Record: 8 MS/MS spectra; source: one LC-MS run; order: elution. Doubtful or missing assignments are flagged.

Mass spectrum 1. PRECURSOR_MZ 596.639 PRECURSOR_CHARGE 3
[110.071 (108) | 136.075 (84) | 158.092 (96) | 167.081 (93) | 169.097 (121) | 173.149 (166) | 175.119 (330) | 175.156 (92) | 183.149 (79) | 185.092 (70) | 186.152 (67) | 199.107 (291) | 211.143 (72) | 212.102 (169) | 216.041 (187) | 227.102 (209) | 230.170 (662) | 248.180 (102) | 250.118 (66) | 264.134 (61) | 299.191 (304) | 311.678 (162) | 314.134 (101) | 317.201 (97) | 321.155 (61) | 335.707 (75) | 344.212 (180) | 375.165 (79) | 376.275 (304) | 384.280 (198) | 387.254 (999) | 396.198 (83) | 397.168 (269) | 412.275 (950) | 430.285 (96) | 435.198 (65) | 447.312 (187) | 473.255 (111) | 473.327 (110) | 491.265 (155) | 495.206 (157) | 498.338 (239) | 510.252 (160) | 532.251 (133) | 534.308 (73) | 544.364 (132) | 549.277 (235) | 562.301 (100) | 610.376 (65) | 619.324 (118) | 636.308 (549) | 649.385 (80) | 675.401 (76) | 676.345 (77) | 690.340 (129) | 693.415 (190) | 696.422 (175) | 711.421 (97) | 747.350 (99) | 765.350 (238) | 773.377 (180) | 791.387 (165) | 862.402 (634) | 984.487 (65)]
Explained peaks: y1 at 175.119, y4 at 498.338, y8 at 984.487, b1 at 317.201, b3 at 491.265, b4 at 562.301, b5 at 619.324, b6 at 676.345, y1-NH3 at 158.092, b3-H2O at 473.255, a4 at 534.308, imm(Y) at 136.075, imm(Y(ph)) at 216.041, intact tag at 230.170
Putative peptide: (+229.16)-SSSAGGQGSY(+79.97)VPLLR
Confidence in the match: 75%
Alternative assignments: (+229.16)-SSSAGGQGS(+79.97)YVPLLR (prob. 15%)
The fragments leave the site open.

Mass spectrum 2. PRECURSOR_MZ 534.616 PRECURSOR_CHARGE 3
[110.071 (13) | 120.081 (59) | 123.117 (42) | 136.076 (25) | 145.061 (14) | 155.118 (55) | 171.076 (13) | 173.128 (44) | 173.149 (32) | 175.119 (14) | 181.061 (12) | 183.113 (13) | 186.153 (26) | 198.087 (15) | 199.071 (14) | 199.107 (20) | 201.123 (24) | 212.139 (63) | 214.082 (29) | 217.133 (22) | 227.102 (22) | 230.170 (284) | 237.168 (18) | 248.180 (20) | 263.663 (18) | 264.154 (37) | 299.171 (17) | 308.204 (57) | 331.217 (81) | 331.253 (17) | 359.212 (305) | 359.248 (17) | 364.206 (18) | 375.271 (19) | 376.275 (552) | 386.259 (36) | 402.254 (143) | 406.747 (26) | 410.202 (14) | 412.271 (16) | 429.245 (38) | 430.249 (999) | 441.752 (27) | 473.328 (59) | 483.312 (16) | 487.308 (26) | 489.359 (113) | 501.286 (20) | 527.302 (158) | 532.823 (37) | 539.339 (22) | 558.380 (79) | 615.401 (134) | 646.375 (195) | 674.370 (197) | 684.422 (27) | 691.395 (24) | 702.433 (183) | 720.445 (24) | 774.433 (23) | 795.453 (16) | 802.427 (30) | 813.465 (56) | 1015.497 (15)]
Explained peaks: y1 at 376.275, y2 at 489.359, b1 at 359.212, b2 at 430.249, b3 at 527.302, b4 at 674.370, b5 at 802.427, y1-NH3 at 359.248, y3-H3PO4 at 558.380, y4-H3PO4 at 615.401, y4-H3PO4(2+) at 308.204, y5-H3PO4 at 702.433, b8-H3PO4 at 1015.497, a1 at 331.217, a2 at 402.254, a4 at 646.375, a5 at 774.433, int SG at 145.061, imm(F) at 120.081, intact tag at 230.170
Putative peptide: (+229.16)-EAPFQSGS(+79.97)LK(+229.16)
Confidence in the match: 98%

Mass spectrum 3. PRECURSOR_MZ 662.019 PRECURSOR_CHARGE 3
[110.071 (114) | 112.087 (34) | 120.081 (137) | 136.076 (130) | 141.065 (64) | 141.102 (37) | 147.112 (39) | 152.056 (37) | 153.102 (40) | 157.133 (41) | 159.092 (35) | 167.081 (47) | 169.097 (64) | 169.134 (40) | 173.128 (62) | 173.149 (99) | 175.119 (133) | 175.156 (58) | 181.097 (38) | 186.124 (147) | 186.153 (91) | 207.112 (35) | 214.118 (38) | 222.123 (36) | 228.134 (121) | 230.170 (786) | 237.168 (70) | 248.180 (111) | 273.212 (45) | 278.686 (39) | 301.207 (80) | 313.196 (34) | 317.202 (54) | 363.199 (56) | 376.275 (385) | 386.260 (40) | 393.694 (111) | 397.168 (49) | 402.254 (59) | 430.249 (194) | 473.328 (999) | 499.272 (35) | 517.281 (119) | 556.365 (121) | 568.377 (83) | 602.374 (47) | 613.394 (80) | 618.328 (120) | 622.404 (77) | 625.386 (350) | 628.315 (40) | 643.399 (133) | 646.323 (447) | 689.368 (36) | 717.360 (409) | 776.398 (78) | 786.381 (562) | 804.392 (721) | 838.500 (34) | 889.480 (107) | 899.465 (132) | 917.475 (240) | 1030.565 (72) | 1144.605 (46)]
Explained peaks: y1 at 376.275, y2 at 473.328, y2(2+) at 237.168, b1 at 301.207, b2 at 430.249, b3 at 517.281, b4 at 646.323, b5 at 717.360, b6 at 804.392, b7 at 917.475, b8 at 1030.565, b9 at 1144.605, y3-H3PO4 at 556.365, y3-H3PO4(2+) at 278.686, y4-H3PO4 at 643.399, b3-H2O at 499.272, b4-H2O at 628.315, b6-H2O at 786.381, b7-H2O at 899.465, a1 at 273.212, a2 at 402.254, a4 at 618.328, a5 at 689.368, a6 at 776.398, a7 at 889.480, int NV-CO at 186.124, int NV at 214.118, int LN at 228.134, intact tag at 230.170
Putative peptide: (+229.16)-AESEASLLNVST(+79.97)PK(+229.16)
Confidence in the match: 98%

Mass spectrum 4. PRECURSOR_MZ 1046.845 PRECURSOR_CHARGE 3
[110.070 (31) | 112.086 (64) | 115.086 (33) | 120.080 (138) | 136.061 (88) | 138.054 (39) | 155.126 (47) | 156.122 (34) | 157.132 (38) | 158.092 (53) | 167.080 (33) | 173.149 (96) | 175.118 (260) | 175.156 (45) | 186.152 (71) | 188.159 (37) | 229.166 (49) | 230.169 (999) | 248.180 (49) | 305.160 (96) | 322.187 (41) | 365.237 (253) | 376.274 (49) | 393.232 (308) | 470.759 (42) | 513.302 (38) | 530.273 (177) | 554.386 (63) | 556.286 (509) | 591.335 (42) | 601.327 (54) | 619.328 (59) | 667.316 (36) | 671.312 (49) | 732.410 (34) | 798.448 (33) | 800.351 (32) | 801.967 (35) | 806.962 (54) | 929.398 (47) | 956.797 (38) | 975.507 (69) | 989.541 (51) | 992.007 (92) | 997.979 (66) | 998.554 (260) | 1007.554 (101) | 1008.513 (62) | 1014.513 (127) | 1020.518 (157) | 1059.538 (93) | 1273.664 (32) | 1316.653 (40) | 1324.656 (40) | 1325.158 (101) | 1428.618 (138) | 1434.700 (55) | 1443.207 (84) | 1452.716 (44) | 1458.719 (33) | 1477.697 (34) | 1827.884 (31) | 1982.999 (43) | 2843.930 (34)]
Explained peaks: y1 at 175.118, y2 at 322.187, y4 at 556.286, y5 at 671.312, y6 at 800.351, y7 at 929.398, y12 at 1428.618, b1 at 393.232, b3 at 619.328, y1-NH3 at 158.092, y2-NH3 at 305.160, y21-H3PO4(2+) at 1324.656, b7-H3PO4 at 1059.538, b7-H3PO4(2+) at 530.273, b10-H3PO4(2+) at 806.962, a1 at 365.237, a3 at 591.335, int PVK(+229.16) at 554.386, imm(R-NH3) at 112.086, imm(F) at 120.080, intact tag at 230.169, y21-H3PO4(2+) iso1 at 1325.158
Putative peptide: (+229.16)-YPESNRT(+79.97)PVK(+229.16)PSSVEEEDSFFR
Confidence in the match: 80%
Alternative assignments: (+229.16)-YPES(+79.97)NRTPVK(+229.16)PSSVEEEDSFFR (prob. 10%)
The fragments leave the site open.

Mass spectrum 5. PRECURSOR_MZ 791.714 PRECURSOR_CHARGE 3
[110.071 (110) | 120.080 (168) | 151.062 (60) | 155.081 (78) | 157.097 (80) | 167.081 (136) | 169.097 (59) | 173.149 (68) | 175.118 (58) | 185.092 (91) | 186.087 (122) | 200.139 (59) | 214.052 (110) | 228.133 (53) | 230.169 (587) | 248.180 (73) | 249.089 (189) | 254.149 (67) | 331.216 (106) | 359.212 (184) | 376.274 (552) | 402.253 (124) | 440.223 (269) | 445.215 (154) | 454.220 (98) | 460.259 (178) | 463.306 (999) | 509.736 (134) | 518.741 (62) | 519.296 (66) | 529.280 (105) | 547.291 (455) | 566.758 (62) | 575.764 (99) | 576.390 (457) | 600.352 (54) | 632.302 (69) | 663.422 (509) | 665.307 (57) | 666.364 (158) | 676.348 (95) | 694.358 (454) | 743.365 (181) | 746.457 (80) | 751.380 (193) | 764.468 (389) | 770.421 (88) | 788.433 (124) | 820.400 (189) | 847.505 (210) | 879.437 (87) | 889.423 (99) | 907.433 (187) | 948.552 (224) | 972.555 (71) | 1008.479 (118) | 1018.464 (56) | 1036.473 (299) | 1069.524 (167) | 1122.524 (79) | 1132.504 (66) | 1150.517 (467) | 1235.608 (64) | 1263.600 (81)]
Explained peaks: y1 at 376.274, y2 at 463.306, y3 at 576.390, y4 at 663.422, y5 at 764.468, b1 at 359.212, b2 at 460.259, b3 at 547.291, b4 at 694.358, b5 at 751.380, y5-H2O at 746.457, y6-CH4SO at 847.505, y7-CH4SO at 948.552, b3-H2O at 529.280, b4-H2O at 676.348, b6-H3PO4 at 820.400, b7-H3PO4 at 907.433, b8-H3PO4 at 1036.473, b9-H3PO4 at 1150.517, b10-H3PO4 at 1263.600, a1 at 331.216, a3 at 519.296, a4 at 666.364, int NI-CO at 200.139, int NI at 228.133, int TM(+15.99) at 249.089, imm(F) at 120.080, intact tag at 230.169
Putative peptide: (+229.16)-ETSFGS(+79.97)SENITM(+15.99)TSLSK(+229.16)
Confidence in the match: 70%
Alternative assignments: (+229.16)-ETSFGSS(+79.97)ENITM(+15.99)TSLSK(+229.16) (prob. 30%)
The fragments leave the site open.

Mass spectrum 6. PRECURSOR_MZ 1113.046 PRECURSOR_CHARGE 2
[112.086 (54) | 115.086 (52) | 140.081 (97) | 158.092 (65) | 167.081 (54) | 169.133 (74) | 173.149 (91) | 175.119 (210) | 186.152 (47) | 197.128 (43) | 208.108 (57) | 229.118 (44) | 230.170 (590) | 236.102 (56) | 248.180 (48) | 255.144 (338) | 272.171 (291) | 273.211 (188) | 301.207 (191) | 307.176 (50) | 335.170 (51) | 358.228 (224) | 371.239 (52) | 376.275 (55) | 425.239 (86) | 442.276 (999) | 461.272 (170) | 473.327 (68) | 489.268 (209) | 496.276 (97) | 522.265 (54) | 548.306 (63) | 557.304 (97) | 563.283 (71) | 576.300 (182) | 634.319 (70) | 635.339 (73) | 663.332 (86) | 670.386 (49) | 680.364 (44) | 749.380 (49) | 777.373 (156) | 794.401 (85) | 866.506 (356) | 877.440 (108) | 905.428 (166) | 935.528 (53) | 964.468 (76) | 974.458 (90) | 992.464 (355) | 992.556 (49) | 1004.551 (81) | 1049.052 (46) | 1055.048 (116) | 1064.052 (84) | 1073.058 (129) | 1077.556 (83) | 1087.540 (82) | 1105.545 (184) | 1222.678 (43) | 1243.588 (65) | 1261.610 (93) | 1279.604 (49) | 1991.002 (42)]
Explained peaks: y1 at 175.119, y2 at 272.171, y3 at 371.239, y4 at 442.276, y5 at 557.304, y6 at 670.386, y8 at 866.506, b1 at 301.207, b2 at 358.228, b3 at 489.268, b4 at 576.300, b5 at 663.332, b6 at 777.373, b7 at 905.428, b8 at 992.464, b9 at 1105.545, y1-NH3 at 158.092, y2-NH3 at 255.144, y9-H3PO4 at 935.528, y12-H3PO4 at 1222.678, b8-H2O at 974.458, b9-H2O at 1087.540, b11-H3PO4 at 1261.610, a1 at 273.211, a3 at 461.272, a4 at 548.306, a5 at 635.339, a6 at 749.380, a7 at 877.440, a8 at 964.468, a9 at 1077.556, prec-H3PO4(2+) at 1064.052, int PV-CO at 169.133, int PV at 197.128, int LD at 229.118, int PVLD at 425.239, int PVLDA at 496.276, imm(R-NH3) at 112.086, intact tag at 230.170
Putative peptide: (+229.16)-AGMSSNQSISS(+79.97)PVLDAVPR
Confidence in the match: 98%

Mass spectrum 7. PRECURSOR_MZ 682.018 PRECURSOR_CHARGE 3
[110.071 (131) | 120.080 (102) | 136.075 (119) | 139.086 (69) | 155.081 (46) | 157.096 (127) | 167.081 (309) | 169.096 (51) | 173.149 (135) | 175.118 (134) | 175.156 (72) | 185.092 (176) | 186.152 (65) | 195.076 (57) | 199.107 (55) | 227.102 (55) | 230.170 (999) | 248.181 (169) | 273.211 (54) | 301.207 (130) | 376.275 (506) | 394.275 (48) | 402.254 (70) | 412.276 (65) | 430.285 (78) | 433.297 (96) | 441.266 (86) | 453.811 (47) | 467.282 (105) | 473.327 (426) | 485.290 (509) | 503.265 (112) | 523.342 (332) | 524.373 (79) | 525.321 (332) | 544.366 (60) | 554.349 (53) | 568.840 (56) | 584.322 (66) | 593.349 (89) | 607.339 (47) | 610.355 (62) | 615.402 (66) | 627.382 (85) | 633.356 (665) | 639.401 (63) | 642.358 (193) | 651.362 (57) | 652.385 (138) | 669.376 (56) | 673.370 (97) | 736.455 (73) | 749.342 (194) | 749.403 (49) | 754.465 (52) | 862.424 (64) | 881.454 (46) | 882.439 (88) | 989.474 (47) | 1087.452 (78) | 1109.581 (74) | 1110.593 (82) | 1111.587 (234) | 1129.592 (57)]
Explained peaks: y1 at 376.275, y2 at 523.342, y3 at 652.385, y5 at 881.454, b1 at 301.207, b2 at 402.254, y4-NH3 at 749.403, b3-H3PO4 at 485.290, b5-H3PO4 at 669.376, b5-H2O at 749.342, b6-H2O at 862.424, a1 at 273.211, imm(F) at 120.080, intact tag at 230.170
Putative peptide: (+229.16)-ATT(+79.97)PSLPSVDNEFK(+229.16)
Confidence in the match: 98%

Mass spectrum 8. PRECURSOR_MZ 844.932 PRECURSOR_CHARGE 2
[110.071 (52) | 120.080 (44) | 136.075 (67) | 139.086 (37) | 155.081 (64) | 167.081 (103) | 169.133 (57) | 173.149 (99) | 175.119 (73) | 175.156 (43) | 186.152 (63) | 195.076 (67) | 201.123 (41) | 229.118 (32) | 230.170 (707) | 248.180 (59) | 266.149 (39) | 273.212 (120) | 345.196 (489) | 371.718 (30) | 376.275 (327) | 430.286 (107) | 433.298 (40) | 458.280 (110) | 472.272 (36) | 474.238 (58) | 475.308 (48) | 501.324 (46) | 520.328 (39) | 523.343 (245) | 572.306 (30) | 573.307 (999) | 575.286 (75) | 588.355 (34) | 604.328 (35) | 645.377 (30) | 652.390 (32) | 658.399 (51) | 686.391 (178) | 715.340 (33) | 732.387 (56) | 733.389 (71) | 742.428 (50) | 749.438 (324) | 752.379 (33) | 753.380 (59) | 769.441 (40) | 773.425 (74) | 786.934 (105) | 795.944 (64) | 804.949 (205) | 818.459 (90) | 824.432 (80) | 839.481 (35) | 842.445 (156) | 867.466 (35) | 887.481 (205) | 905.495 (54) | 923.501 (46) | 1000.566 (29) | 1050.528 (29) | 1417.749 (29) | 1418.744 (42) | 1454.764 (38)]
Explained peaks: y1 at 376.275, y2 at 523.343, y3 at 652.390, y4 at 749.438, b1 at 345.196, b2 at 458.280, b3 at 573.307, b4 at 686.391, b5 at 773.425, y5-H3PO4 at 818.459, y6-H3PO4 at 905.495, b6-H3PO4 at 842.445, a2 at 430.286, a4 at 658.399, prec-H3PO4(2+) at 795.944, int IS at 201.123, int ID at 229.118, imm(F) at 120.080, intact tag at 230.170
Putative peptide: (+229.16)-DIDISS(+79.97)PEFK(+229.16)
Confidence in the match: 99%

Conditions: Organism(s): Homo sapiens. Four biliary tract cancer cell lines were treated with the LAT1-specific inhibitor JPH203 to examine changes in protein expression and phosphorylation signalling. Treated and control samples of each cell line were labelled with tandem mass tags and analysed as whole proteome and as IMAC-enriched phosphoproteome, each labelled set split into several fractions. Conditions of this sample: strain: HuCCT1; material: biliary tract cancer cells; extract: IMAC phosphopeptide enrichment. Protein digestion was performed with trypsin. Measurements were performed with Q Exactive as the instrument.